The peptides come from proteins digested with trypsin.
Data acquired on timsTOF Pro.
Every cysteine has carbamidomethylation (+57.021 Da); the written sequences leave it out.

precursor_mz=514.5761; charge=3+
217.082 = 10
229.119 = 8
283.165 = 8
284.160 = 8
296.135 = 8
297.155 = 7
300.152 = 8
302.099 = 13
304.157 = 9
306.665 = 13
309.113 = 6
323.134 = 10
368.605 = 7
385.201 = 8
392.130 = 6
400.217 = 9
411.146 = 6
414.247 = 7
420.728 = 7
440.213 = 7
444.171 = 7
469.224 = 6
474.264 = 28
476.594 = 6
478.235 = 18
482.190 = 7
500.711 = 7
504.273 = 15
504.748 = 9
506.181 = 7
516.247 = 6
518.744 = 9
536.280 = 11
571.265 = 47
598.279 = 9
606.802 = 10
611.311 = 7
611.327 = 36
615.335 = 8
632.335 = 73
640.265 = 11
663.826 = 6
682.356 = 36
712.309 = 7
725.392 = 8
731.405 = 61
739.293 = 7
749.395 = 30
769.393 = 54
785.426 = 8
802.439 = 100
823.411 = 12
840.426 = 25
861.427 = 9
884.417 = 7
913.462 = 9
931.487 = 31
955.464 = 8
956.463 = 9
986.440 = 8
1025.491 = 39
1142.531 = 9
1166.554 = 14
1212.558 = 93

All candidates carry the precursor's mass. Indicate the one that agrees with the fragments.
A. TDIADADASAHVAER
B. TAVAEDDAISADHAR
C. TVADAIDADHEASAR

Answer: A, TDIADADASAHVAER.

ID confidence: 99%
Matched peaks: 1212.558 y12+, 769.393 y7+, 571.265 y11++, 682.356 y6+, 611.327 y5+, 474.264 y4+, 840.426 y8+, 478.235 y9++, 302.099 int. DAD, 823.411 y8-NH3+, 217.082 b2+, 956.463 y9+ isotope, 504.748 y10-H2O++, 304.157 y2+, 598.279 y12-NH3++, 385.201 y7++, 955.464 y9+, 296.135 int. SAH, 420.728 y8++, 469.224 y9-H2O++